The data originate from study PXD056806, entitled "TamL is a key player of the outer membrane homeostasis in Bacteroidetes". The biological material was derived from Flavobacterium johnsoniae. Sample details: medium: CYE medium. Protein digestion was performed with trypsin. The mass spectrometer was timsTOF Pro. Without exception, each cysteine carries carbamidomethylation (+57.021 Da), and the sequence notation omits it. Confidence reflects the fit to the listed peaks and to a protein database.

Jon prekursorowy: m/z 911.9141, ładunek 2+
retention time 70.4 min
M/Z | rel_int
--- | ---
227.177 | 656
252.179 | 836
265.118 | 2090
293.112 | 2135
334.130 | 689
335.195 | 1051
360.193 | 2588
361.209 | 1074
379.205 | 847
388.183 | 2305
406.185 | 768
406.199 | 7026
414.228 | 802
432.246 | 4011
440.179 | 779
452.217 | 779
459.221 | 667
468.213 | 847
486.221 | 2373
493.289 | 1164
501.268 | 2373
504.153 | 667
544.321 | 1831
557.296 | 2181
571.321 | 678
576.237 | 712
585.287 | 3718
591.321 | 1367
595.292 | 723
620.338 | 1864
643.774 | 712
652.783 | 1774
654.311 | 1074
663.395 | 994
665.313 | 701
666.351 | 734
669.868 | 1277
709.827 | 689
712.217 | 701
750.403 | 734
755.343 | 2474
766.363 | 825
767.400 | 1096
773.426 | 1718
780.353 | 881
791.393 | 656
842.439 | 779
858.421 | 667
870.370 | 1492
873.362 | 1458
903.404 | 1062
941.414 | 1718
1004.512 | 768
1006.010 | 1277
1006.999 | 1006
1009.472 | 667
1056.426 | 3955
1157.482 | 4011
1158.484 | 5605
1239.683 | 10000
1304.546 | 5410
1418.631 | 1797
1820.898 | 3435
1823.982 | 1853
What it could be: {"EYLLFTDADCYPTSK": "99%"}
Mods: only the fixed ones; Calculated monoisotopic mass: 1821.8131 Da; Explained intensity: 46%; Bond coverage: 10 of 14; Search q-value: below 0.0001; Species: Flavobacterium johnsoniae; Precursor neutral mass: 1821.814 Da; Residues the ladder does not order: E1-Y2, C10-Y11, T13-K15
Identified fragments: 335.195 [y3], 432.246 [y4], 755.343 [y6], 870.370 [y7], 941.414 [y8], 1056.426 [y9], 1157.482 [y10], 1304.546 [y11], 652.783 [y11++], 293.112 [b2], 406.199 [b3], 666.351 [b5], 767.400 [b6], 414.228 [y4-H2O], 643.774 [y11-H2O++], 388.183 [b3-H2O], 501.268 [b4-H2O], 265.118 [a2], 903.404 [precursor-NH3++], 227.177 [int LL], 1158.484 [y10 isotope]
Probable co-eluting peptide: ELNEVPAANITQALQGR/2 at m/z 912.48, with 486.221 [b4], 544.321 [y5], 585.287 [b5], 773.426 [y7], 1239.683 [y12]